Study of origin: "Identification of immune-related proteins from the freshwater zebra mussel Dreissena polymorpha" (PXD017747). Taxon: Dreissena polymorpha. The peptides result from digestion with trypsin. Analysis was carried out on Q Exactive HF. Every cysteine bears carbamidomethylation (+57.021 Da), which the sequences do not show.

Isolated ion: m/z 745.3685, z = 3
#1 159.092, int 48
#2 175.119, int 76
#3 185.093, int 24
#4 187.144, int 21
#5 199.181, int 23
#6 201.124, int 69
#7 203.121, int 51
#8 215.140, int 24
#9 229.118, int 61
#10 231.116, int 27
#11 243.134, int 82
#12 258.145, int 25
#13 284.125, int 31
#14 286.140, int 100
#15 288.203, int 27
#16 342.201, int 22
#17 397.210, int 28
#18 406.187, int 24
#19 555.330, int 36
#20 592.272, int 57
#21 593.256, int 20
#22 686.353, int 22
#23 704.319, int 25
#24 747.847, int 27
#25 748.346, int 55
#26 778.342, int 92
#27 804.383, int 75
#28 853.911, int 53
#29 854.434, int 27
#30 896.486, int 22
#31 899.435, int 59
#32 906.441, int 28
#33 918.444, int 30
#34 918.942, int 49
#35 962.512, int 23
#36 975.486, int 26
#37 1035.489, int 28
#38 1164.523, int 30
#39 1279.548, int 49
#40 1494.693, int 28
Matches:
* GDILEVISKDEEKWWCAR: 0.99
Modified residues: only the fixed ones | Calculated monoisotopic mass: 2233.0838 Da | Precursor mass error: -0.0 ppm | Intensity explained: 68% | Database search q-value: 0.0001 | Source protein: Adapter molecule Crk (DPMN_008509, A0A9D4MV96) | Protein's organism: Dreissena polymorpha | Measured neutral mass: 2233.084 Da | Order taken from the database: G1-I3, C16-A17
Assignments: Imm-W 159.092 | y1 175.119 | int(IS) 201.124 | int(LE-CO) 215.140 | int(DI) 229.118 | int(LE) 243.134 | a3 258.145 | b3 286.140 | int(DIL) 342.201 | y3 406.187 | y4 592.272 | y10^2 704.319 | y11^2 747.847 | y5 778.342 | y12^2 804.383 | y13^2 853.911 | y6 906.441 | y14^2 918.444 | y14^2 13C 918.942 | y7 1035.489 | y8 1164.523 | y9 1279.548 | y11 1494.693